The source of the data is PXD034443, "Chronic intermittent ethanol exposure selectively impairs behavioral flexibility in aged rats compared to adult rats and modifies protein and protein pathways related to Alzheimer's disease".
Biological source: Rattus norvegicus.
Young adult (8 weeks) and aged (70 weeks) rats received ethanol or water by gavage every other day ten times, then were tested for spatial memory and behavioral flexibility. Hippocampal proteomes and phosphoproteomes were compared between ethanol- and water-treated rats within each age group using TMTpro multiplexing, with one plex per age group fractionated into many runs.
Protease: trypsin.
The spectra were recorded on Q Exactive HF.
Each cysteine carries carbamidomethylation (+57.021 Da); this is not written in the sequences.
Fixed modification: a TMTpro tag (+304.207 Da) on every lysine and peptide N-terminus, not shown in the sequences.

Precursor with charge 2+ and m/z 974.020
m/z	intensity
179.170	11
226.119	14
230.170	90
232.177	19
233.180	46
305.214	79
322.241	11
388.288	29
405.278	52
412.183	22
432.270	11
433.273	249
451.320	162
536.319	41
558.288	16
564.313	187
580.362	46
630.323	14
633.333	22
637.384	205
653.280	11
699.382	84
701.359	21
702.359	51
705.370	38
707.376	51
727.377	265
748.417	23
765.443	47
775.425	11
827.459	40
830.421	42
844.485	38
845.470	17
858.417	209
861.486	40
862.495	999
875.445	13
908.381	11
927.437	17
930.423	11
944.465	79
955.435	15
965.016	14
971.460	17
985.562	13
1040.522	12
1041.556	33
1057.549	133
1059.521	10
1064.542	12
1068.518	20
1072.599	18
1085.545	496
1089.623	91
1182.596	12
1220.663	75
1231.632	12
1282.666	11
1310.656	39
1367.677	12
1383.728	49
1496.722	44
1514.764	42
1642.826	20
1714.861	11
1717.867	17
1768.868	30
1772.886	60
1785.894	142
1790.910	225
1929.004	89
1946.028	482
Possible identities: {"QMYMNLPQGEK": "99%"}
Modified residues: only the fixed ones | Formula: C73[13C]14H141N17[15N]4O24S2 | Theoretical neutral mass: 1946.0251 Da | Matched intensity: 68% | Bond coverage: 9 of 10 | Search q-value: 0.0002
Interpreted peaks: 451.320: y1, 580.362: y2, 637.384: y3, 765.443: y4, 862.495: y5, 1089.623: y7, 1220.663: y8, 1383.728: y9, 1514.764: y10, 433.273: b1, 564.313: b2, 727.377: b3, 858.417: b4, 1085.545: b6, 1182.596: b7, 1310.656: b8, 1367.677: b9, 1496.722: b10, 748.417: y4-NH3, 844.485: y5-H2O, 845.470: y5-NH3, 1072.599: y7-NH3, 955.435: b5-NH3, 1068.518: b6-NH3, 405.278: a1, 536.319: a2, 699.382: a3, 830.421: a4, 1057.549: a6, 1282.666: a8, 965.016: parent-H2O++, 226.119: int(PQ), 412.183: int(PQGE), 305.214: whole tag